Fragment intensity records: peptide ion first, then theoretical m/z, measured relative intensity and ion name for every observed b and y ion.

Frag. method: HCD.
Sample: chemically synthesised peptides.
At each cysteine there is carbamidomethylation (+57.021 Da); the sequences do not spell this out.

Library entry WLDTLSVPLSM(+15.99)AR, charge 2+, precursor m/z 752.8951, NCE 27
246.156; 10 "y2"
300.171; 160 "b2"
415.198; 110 "b3"
480.223; 30 "y4"
516.245; 110 "b4"
629.329; 90 "b5"
690.360; 1000 "y6"
716.361; 30 "b6"
789.429; 180 "y7"
815.430; 50 "b7"
876.461; 610 "y8"
989.545; 160 "y9"
1090.593; 130 "y10"
1205.620; 380 "y11"
1318.703; 40 "y12"

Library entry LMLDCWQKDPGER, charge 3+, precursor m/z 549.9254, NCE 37
175.119; 70 "y1"
245.132; 70 "b2"
458.236; 1000 "y4"
508.251; 10 "y8^2"
573.263; 40 "y5"
588.267; 50 "y9^2"
645.780; 40 "y10^2"
701.358; 60 "y6"
702.322; 50 "y11^2"
767.842; 20 "y12^2"
829.416; 90 "y7"
947.411; 30 "b7"
1015.496; 40 "y8"
1175.526; 20 "y9"
1290.553; 10 "y10"

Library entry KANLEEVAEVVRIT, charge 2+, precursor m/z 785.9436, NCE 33
120.066; 20 "y1"
200.139; 340 "b2"
233.150; 20 "y2"
314.182; 190 "b3"
389.251; 190 "y3"
427.266; 170 "b4"
488.319; 180 "y4"
556.309; 160 "b5"
587.388; 320 "y5"
669.872; 400 "b12^2"
685.352; 160 "b6"
716.430; 310 "y6"
726.414; 120 "b13^2"
784.420; 170 "b7"
787.467; 910 "y7"
855.457; 80 "b8"
886.536; 670 "y8"
984.500; 100 "b9"
1015.578; 830 "y9"
1083.568; 70 "b10"
1144.621; 1000 "y10"
1182.636; 30 "b11"
1257.705; 350 "y11"
1371.748; 330 "y12"
1442.785; 280 "y13"

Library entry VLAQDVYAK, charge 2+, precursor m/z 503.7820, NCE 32
147.113; 70 "y1"
213.160; 480 "b2"
218.150; 110 "y2"
284.197; 40 "b3"
362.187; 20 "y6^2"
381.213; 270 "y3"
397.706; 20 "y7^2"
454.248; 40 "y8^2"
480.282; 100 "y4"
527.282; 20 "b5"
595.309; 180 "y5"
723.367; 180 "y6"
794.404; 1000 "y7"
907.488; 170 "y8"

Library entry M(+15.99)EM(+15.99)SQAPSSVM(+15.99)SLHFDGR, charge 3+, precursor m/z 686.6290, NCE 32
175.119; 70 "y1"
232.140; 700 "y2"
277.085; 380 "b2"
316.151; 100 "y5^2"
347.167; 130 "y3"
416.209; 20 "y7^2"
424.121; 210 "b3"
489.727; 50 "y8^2"
494.236; 260 "y4"
511.153; 60 "b4"
539.261; 50 "y9^2"
582.777; 100 "y10^2"
626.293; 120 "y11^2"
631.295; 480 "y5"
639.211; 80 "b5"
674.819; 1000 "y12^2"
710.338; 360 "y13^2"
744.379; 100 "y6"
817.883; 130 "y15^2"
831.411; 270 "y7"
891.401; 70 "y16^2"
978.446; 200 "y8"
1077.515; 70 "y9"
1164.547; 20 "y10"
1251.579; 70 "y11"
1348.631; 130 "y12"

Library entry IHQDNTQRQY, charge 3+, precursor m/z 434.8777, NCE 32
182.081; 300 "y1"
247.622; 40 "b4^2"
251.150; 1000 "b2"
304.643; 30 "b5^2"
310.140; 40 "y2"
348.177; 30 "y5^2"
355.167; 110 "b6^2"
379.209; 260 "b3"
466.241; 730 "y3"
494.236; 350 "b4"
497.247; 70 "b8^2"
594.299; 870 "y4"
608.279; 250 "b5"
695.347; 200 "y5"
709.326; 50 "b6"

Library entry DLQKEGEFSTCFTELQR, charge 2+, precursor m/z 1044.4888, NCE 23
175.119; 186 "y1"
229.118; 116 "b2"
303.178; 105 "y2"
357.177; 279 "b3"
416.262; 209 "y3"
485.272; 128 "b4"
545.304; 151 "y4"
614.314; 419 "b5"
646.352; 128 "y5"
671.336; 116 "b6"
793.420; 163 "y6"
800.378; 395 "b7"
866.404; 791 "y14^2"
930.433; 477 "y15^2"
947.447; 279 "b8"
953.451; 174 "y7"
986.975; 1000 "y16^2"
1034.479; 140 "b9"
1054.499; 221 "y8"
1135.527; 105 "b10"
1141.531; 360 "y9"
1288.599; 395 "y10"
1417.642; 70 "y11"
1474.663; 186 "y12"
1603.706; 70 "y13"

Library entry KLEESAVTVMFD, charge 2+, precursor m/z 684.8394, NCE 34
134.045; 40 "y1"
242.186; 40 "b2"
281.113; 1000 "y2"
371.229; 50 "b3"
379.208; 10 "b7^2"
412.154; 100 "y3"
429.732; 110 "b8^2"
500.271; 60 "b4"
587.304; 60 "b5"
658.341; 200 "b6"
757.409; 290 "b7"
858.457; 400 "b8"
957.525; 480 "b9"
1088.566; 200 "b10"